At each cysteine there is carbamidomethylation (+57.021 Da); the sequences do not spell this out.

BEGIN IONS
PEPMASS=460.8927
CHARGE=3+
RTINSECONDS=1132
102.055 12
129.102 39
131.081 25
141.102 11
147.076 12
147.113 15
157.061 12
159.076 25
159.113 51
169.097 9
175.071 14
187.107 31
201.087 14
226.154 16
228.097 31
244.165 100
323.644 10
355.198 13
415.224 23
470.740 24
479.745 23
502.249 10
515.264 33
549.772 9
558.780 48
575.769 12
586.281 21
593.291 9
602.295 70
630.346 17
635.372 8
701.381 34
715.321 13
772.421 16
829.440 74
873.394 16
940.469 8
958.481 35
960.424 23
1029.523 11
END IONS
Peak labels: 102.06 (imm E) | 129.10 (y1-H2O) | 147.11 (y1) | 586.28 (b5) | 715.32 (b6)
Candidates, best first: {"QAEKEEAEYRK": "55%", "ETRSVM(+15.99)NTSNPK picked at isotope +1": "10%", "another sequence or form": "35%"}
Another sequence also explains some of the peaks.

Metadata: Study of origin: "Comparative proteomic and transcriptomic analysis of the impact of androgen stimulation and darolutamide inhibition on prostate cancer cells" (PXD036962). Sample species: Homo sapiens. Sample conditions: strain: VCaP; material: prostate cancer cell line. Proteins were proteolysed with trypsin. Measured on Q Exactive Plus (HCD).